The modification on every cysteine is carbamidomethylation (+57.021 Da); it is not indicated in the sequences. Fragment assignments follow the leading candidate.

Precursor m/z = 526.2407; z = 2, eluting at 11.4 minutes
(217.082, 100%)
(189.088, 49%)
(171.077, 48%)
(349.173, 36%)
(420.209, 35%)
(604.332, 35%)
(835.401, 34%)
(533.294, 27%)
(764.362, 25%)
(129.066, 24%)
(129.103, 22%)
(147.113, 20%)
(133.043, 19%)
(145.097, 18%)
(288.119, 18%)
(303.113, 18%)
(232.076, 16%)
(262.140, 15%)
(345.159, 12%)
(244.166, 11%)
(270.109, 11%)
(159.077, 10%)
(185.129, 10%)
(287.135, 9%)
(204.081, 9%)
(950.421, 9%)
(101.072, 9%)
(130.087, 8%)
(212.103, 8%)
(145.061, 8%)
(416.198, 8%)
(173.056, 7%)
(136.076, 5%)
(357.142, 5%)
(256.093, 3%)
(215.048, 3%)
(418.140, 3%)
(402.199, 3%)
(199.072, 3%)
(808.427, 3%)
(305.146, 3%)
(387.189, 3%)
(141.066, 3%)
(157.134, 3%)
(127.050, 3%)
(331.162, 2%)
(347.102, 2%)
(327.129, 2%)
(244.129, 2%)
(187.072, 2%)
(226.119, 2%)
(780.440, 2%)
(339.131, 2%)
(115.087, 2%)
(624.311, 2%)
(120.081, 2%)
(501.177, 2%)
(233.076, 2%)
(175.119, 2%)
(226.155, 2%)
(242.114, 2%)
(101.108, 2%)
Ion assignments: 101.108 imm(K), 129.103 y1-H2O+, 130.087 y1-NH3+, 133.043 imm(C(cam)), 141.066 internal-AS-H2O, 147.113 y1+, 157.134 internal-AL-CO, 159.077 internal-AS, 185.129 internal-AL, 187.072 internal-DA, 189.088 a2+, 199.072 b2-H2O+, 204.081 internal-AC-CO, 217.082 b2+, 232.076 internal-AC, 244.129 y2-H2O+, 262.140 y2+, 270.109 b3-H2O+, 288.119 b3+, 303.113 internal-ACA, 331.162 y3-H2O+, 345.159 internal-CAL, 347.102 internal-DAC, 349.173 y3+, 387.189 internal-LASD, 402.199 y4-H2O+, 416.198 internal-ACAL, 418.140 internal-DACA, 420.209 y4+, 501.177 b5-H2O+, 533.294 y5+, 604.332 y6+, 764.362 y7+, 835.401 y8+, 950.421 y9+
Best match: TDACALASDK (secure)
Modifications: only the fixed ones; Theoretical neutral mass: 1050.4652 Da; Precursor error: +1.6 ppm; Explained intensity: 75%; Bonds covered: 9 of 9; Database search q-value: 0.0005; Observed mass: 1050.467 Da; Peptide ends: one end was not made by the enzyme; Stretches of unproven order: none

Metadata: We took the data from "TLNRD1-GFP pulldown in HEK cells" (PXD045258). Biological source: Homo sapiens. Sample conditions: strain: HEK293T; material: cell lysate; genotype: transient expression of GFP-TLNRD1; treatment: GFP-TLNRD1 bait; medium: DMEM with 10% fetal bovine serum; extract: GFP-Trap pulldown. Proteolytic enzyme: trypsin. Mass spectrometer: Orbitrap Fusion Lumos. Fragmentation method: HCD.